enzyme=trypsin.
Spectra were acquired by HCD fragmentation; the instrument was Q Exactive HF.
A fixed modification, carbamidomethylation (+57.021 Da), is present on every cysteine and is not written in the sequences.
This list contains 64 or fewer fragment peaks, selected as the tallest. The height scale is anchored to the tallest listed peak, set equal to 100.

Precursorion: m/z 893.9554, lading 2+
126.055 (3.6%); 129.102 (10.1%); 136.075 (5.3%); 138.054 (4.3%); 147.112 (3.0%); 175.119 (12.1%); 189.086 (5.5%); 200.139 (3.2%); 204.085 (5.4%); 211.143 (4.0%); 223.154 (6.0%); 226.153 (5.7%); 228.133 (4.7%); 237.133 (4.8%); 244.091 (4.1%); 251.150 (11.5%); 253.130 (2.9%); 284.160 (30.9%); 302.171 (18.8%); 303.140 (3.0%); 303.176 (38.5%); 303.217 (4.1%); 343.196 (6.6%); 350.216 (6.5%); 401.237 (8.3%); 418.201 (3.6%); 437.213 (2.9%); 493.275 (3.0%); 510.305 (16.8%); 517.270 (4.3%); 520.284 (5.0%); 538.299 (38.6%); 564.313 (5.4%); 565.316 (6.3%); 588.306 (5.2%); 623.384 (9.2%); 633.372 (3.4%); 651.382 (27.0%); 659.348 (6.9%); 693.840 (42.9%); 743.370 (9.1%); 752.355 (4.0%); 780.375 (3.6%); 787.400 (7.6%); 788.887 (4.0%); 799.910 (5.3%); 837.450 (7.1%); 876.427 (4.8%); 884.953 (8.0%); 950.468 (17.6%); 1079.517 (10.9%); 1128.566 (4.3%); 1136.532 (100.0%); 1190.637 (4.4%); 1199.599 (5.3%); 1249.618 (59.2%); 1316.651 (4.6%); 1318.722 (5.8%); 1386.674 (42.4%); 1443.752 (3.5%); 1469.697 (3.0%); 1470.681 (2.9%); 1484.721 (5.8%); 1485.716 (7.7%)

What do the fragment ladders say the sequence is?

The 2+ precursor at m/z 893.9554 corresponds to a neutral mass of 1785.896 Da.

The y ladder begins at 19.018 (water plus a proton) and is read from the C-terminus:
y1 175.119: +156.101 = R
y? 303.176: +128.057 = tentatively Q, or A + G, order unknown
y? 418.201: +115.025 = D
y? 517.270: +99.069 = V
y? 588.306: +71.036 = A
y? 659.348: +71.042 = A
y? 787.400: +128.052 = Q
y? 950.468: +163.068 = Y
y? 1079.517: +129.049 = E
y? 1136.532: +57.015 = G
y? 1249.618: +113.086 = L/I
y? 1386.674: +137.056 = H
Step from the final y ion to the whole peptide (MH+): 400.23 = unidentified residues

In the b series, reading runs from the N-terminus and begins at a proton (1.007):
b2 189.086: +188.079 = tentatively G + M, or S + T, order unknown
b3 302.171: +113.085 = L/I
b4 401.237: +99.066 = V
b5 538.299: +137.062 = H
b6 651.382: +113.083 = L/I
b? 837.450: +186.068 = tentatively W, or A + D, or E + G, order unknown
b? 1128.566: +291.116 = tentatively Q + Y, order unknown
b? 1199.599: +71.033 = A
b? 1484.721: +285.122 = unidentified residues
Gap between the last b ion and the whole peptide (MH+, less water): 284.17 = tentatively Q + R, order unknown

These steps get as far as [188.079 Da]LVHLGEYQAAVD[128.057 Da]R, leaving the gaps open. Any L could be I.

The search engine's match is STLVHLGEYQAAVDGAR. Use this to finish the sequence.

ST accounts for the 188.079 gap (calc. 188.080).
GA accounts for the 128.057 gap (calc. 128.059).
Whole peptide: calculated 1785.901 Da, measured 1785.896.

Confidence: 99%
Peak identities:
1136.532 y11
1249.618 y12
693.840 y13++
1386.674 y13
538.299 b5
303.176 y3
284.160 b3-H2O
651.382 b6
302.171 b3
950.468 y9
510.305 a5
175.119 y1
251.150 HL internal
1079.517 y10
623.384 a6
743.370 y14++
401.237 b4
884.953 p-H2O++
1485.716 y14
787.400 y8
837.450 b8
659.348 y7
350.216 LVH internal
223.154 HL-CO internal
1484.721 b14
189.086 b2
1199.599 b11
799.910 y15++
136.075 imm(Y)
588.306 y6
520.284 b5-H2O
237.133 VH internal
517.270 y5
1128.566 b10
244.091 DGA internal
418.201 y4
633.372 b6-H2O
437.213 HLGE internal